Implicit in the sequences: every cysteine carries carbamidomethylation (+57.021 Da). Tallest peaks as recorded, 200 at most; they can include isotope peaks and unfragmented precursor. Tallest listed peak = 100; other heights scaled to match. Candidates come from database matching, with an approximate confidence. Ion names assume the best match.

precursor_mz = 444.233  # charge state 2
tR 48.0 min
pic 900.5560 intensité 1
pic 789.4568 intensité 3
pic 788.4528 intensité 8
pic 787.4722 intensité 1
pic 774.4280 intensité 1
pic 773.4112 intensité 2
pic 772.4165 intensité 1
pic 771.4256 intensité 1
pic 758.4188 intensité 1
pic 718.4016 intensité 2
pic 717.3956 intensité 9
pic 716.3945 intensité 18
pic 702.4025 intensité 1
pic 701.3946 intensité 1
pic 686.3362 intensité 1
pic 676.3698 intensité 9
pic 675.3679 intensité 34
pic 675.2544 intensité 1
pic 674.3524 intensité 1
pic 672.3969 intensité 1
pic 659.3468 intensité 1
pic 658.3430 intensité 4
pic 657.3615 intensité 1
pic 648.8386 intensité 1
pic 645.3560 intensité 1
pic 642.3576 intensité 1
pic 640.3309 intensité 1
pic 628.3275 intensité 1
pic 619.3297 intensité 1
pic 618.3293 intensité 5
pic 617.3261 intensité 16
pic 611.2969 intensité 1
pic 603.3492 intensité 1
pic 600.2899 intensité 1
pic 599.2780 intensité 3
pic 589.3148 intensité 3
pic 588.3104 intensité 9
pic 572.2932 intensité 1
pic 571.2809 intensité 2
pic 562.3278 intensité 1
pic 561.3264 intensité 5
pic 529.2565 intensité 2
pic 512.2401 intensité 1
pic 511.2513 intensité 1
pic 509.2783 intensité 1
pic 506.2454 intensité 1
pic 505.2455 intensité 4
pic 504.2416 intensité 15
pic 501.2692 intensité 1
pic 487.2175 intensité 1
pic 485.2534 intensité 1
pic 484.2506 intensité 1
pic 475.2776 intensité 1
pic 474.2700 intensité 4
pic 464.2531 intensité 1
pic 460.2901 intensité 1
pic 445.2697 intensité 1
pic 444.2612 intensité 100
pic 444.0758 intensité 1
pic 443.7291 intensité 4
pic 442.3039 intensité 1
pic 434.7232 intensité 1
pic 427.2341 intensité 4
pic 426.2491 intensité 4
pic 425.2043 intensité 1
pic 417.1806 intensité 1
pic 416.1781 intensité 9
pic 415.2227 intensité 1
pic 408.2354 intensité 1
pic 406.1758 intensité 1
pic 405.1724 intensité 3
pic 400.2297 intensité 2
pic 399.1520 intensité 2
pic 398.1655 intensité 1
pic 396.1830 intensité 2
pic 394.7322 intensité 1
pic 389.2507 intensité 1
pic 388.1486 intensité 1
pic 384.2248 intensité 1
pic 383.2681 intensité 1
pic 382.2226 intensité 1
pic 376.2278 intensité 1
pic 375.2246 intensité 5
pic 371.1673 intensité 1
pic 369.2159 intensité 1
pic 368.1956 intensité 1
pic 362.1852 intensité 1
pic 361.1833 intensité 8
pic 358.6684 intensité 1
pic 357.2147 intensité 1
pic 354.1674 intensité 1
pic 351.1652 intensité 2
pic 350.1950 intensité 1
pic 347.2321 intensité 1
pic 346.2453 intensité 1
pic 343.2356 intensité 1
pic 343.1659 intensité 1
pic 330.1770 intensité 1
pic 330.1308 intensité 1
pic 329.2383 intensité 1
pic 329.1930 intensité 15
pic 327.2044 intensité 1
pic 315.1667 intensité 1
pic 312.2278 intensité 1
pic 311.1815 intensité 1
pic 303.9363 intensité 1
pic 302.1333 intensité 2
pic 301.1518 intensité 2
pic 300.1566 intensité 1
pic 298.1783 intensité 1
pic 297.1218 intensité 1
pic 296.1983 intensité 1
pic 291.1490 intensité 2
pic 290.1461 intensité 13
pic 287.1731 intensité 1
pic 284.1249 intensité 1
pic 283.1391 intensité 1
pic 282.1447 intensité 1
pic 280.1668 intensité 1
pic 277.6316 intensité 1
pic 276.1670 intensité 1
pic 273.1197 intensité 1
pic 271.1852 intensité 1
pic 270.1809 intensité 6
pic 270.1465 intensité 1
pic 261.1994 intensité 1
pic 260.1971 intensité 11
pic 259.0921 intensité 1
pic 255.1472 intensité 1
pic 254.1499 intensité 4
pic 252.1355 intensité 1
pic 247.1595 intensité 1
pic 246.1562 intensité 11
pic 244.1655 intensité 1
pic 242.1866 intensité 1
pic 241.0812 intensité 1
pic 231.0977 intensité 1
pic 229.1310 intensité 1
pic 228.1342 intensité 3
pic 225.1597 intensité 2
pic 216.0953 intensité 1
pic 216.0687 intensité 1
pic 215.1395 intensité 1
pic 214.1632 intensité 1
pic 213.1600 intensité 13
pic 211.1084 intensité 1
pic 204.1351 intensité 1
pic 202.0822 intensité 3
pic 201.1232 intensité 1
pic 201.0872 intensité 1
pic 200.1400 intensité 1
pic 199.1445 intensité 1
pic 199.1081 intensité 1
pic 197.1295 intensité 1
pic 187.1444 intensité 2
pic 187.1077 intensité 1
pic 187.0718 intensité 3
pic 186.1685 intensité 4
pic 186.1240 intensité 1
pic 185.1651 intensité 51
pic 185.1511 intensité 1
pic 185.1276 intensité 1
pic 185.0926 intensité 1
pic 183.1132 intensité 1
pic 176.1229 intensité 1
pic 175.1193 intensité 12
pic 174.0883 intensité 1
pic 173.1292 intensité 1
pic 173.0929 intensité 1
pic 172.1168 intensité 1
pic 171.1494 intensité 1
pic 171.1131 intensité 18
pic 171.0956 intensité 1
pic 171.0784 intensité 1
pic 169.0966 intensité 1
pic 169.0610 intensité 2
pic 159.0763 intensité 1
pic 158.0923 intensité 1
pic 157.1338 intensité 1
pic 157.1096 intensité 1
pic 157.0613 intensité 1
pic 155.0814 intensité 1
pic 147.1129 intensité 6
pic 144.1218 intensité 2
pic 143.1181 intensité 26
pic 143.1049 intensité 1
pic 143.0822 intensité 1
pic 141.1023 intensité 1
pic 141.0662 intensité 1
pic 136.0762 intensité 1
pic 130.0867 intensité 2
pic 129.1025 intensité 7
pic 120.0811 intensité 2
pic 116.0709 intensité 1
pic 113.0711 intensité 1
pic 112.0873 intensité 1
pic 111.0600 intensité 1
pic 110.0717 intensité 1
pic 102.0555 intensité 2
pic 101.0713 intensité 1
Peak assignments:
y1 +R: 175.1193
y2 +A: 246.1562
y3 +D: 361.1833
y4 +I: 474.2700
y5 +N: 588.3104
y6 +I: 701.3946
y7 +G: 758.4188
b2 +EG: 187.0718
b3 +I: 300.1566
y1-H2O: 157.1096
y1-NH3: 158.0923
y2-NH3: 229.1310
y5-NH3: 571.2809
b2-H2O: 169.0610
b3-H2O: 282.1447
a1: 102.0555
a2: 159.0763
imm. R-NH3: 112.0873
y1 isotope: 176.1229
y2 isotope: 247.1595
y3 isotope: 362.1852
y4 isotope: 475.2776
y5 isotope: 589.3148
y6 isotope: 702.4025
Suggested sequence: EGINIDAR (probable, 90%)
PTMs: none | Theoretical neutral mass: 886.4508 Da | Cleavages seen: 7 of 7 | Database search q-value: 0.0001 | Source protein: 2-5A-dependent ribonuclease (Rnasel, Q05921) | Neutral mass: 886.451 Da | Residues the ladder does not order: none
Looks chimeric with: VINSVDIK [z=2] - y1 147.1129, b2 213.1600, y2 260.1971, b3 327.2044, y3 375.2246, y5 561.3264, b6 628.3275, y6 675.3679, y7 788.4528

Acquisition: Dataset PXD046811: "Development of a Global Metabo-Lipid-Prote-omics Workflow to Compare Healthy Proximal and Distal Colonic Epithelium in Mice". Species sampled: Mus musculus. Recorded for this sample: genotype: wild type; health: healthy. Digestion protease: trypsin. The instrument in this experiment was Q Exactive HF-X; ions were fragmented by HCD.